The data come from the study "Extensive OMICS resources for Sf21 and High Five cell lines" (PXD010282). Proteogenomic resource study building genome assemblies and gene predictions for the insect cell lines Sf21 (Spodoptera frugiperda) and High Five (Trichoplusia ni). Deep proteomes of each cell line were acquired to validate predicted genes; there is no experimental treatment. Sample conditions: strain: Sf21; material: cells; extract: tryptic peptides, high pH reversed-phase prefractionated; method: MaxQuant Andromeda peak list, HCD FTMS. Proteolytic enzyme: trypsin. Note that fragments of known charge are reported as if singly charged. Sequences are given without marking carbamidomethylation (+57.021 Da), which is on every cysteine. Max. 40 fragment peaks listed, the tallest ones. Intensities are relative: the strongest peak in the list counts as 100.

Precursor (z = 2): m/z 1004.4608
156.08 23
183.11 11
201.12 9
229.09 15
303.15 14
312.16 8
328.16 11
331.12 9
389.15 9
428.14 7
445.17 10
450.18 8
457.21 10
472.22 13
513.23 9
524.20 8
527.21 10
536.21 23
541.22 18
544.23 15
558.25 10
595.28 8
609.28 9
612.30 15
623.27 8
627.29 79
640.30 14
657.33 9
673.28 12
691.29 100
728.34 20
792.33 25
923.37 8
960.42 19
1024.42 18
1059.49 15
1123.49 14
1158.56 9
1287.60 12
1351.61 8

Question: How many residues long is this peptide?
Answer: 18 residues.

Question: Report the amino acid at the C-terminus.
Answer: Histidine, H.

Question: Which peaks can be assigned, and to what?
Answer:
- 156.08: y1+
- 303.15: y2+
- 450.18: y3+
- 691.29: y6+
- 792.33: y7+
- 923.37: y8+
- 1024.42: y9+
- 1123.49: y10+
- 1351.61: y12+
- 201.12: b2+
- 558.25: b5+
- 657.33: b6+
- 627.29: y6-CH4SO+
- 673.28: y6-H2O+
- 728.34: y7-CH4SO+
- 960.42: y9-CH4SO+
- 1059.49: y10-CH4SO+
- 1158.56: y11-CH4SO+
- 1287.60: y12-CH4SO+
- 183.11: b2-H2O+
- 312.16: b3-H2O+
- 541.22: b5-NH3+
- 640.30: b6-NH3+
- 229.09: internal NN
- 331.12: internal SEN
- 389.15: internal PGSM[Oxidation]
- 445.17: internal SENN
- 457.21: internal ENNV
- 536.21: internal PGSM[Oxidation]F

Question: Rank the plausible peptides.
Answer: LSENNVEVVTMTPGSM[Oxidation]FH
Reliability: fairly high, 90%
Other contenders: LSENNVEVVTMTP[Oxidation]GSMFH [very low, 5%]
The fragments leave the site open.

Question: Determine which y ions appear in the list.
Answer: y1, y2, y3, y6, y7, y8, y9, y10 and y12.

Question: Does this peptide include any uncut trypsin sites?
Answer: It has none.